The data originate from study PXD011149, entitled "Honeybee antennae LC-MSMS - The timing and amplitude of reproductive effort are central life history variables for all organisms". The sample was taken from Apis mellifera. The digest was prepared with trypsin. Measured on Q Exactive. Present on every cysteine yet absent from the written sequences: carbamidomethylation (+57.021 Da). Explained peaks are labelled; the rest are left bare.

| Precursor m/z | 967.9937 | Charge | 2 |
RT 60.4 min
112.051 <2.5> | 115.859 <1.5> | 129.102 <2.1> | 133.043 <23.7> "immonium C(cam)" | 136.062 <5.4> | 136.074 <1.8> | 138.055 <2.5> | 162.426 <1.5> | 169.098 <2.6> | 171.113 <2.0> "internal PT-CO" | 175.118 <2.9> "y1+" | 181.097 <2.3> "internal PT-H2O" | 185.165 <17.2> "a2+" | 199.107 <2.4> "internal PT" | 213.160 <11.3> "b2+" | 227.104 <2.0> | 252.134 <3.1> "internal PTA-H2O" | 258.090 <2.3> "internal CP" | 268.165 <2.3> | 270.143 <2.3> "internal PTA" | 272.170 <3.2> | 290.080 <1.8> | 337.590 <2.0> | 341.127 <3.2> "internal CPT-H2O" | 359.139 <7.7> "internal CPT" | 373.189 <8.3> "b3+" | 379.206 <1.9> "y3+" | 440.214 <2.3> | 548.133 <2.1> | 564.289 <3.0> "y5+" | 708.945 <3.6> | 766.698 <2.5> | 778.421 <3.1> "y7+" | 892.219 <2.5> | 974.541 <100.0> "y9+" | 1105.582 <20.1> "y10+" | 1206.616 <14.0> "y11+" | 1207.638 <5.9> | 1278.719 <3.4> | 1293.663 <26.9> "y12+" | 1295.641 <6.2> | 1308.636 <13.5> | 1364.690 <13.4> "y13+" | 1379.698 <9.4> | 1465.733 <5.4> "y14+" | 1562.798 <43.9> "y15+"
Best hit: VICPTASTMPVTLNAGFR, probability 0.99
Mods: only the fixed ones
Elemental formula: C84H139N23O25S2
Calculated monoisotopic mass: 1933.9754 Da
Explained intensity: 79%
Bonds covered: 12 of 17
Protein: palmitoyl-protein hydrolase (409201, A0A7M7R705)
Position in protein: 46-63
Observed mass: 1933.973 Da